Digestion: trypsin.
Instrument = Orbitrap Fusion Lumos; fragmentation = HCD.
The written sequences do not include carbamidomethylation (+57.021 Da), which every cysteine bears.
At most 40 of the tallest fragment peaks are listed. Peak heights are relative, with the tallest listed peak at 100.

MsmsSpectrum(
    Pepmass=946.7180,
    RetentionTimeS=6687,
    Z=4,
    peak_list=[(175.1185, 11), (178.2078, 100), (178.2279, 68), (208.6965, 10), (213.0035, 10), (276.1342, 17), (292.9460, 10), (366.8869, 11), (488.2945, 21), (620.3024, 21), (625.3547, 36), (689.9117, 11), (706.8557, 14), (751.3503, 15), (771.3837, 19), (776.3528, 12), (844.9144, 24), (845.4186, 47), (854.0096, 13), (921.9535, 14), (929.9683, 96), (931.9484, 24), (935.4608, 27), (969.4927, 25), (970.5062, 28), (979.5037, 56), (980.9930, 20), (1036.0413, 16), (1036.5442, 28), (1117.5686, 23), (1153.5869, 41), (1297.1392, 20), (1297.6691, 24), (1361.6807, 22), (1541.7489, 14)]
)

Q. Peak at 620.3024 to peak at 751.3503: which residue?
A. Peak-to-peak difference 131.0479; matches methionine (M), residue mass 131.0405.

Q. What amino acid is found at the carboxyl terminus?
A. R, that is, arginine.

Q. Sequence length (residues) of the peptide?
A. It contains 33 residues.

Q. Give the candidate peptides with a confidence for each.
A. FQSSAVMALQEASEAYLVGLFEDTNLCAIHAK(gg)R
ID confidence: 99%
Lower-ranked matches: -

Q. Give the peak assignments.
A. y15++ (929.97), y16++ (979.50), y13++ 13C (845.42), y4+ (625.35), y16-H2O++ (970.51), y17++ 13C (1036.54), b9+ (935.46), y7+ (969.49), y13++ (844.91), y10+ (1297.67), y18++ (1117.57), y3+ (488.29), b6+ (620.30), y12++ (771.38), b2+ (276.13), y17++ (1036.04), b7+ (751.35), y11++ (706.86), y12+ (1541.75), y1+ (175.12)